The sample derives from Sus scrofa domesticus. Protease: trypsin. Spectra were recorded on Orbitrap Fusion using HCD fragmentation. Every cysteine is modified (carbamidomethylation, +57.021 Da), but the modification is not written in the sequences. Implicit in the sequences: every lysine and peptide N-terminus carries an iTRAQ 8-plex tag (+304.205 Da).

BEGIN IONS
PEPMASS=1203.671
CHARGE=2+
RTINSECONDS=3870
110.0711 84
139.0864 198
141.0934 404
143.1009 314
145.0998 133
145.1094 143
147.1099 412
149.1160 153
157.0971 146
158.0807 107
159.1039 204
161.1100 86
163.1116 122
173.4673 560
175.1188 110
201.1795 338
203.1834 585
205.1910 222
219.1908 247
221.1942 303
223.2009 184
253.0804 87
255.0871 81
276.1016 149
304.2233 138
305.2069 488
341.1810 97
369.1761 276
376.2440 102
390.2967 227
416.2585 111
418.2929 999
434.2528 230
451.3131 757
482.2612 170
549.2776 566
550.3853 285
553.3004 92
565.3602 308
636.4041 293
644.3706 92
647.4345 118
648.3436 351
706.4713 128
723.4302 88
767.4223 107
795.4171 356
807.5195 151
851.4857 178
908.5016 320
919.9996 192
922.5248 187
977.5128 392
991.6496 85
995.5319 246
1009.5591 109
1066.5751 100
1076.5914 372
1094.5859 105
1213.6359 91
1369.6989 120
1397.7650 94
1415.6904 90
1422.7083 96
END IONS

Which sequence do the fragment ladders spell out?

Neutral precursor mass: 2405.327 Da, from m/z 1203.671 at charge 2+.

Stepping through the y ions from the C-terminus, beginning from water plus a proton (19.018):
y1 451.3131: +432.2953 = K(+304.21)
y2 550.3853: +99.0722 = V
y? 706.4713: +156.0860 = perhaps R, or G + V (order unknown)
y? 807.5195: +101.0482 = T
y? 991.6496: +184.1301 = perhaps A + L/I (order unknown)
Taking the last y ion from MH+ leaves 1414.69 = a gap, not read here

b series, N-terminal residue first, counted from a proton (1.007):
b1 418.2929: +417.2856 = L/I with the terminal +304.21
b2 565.3602: +147.0673 = F
b3 636.4041: +71.0439 = A
b4 723.4302: +87.0261 = S
b5 851.4857: +128.0555 = Q
b6 922.5248: +71.0391 = A
b7 1009.5591: +87.0343 = S
b8 1066.5751: +57.0160 = G
b9 1213.6359: +147.0608 = F
b11 1415.6904: +202.0545 = perhaps D + S (order unknown)

Partial sequence: LFASQASGF{202.0545}{184.1301}T{156.0860}VK. Mass does not tell L from I, so L stands for either.

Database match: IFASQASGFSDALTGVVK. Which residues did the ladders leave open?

202.0545: SD, 202.059 by calculation
184.1301: AL, 184.121 by calculation
156.0860: GV, 156.090 by calculation
Calculated mass 2405.342 Da; observed 2405.327 Da.

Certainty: high, 99%
Fragment assignments: a1 390.2967, b1 418.2929, y1 451.3131, y2 550.3853, b2 565.3602, b3 636.4041, y4 706.4713, b4 723.4302, y5 807.5195, b5 851.4857, b6 922.5248, y7 991.6496, b7 1009.5591, b8 1066.5751, b9 1213.6359, b11 1415.6904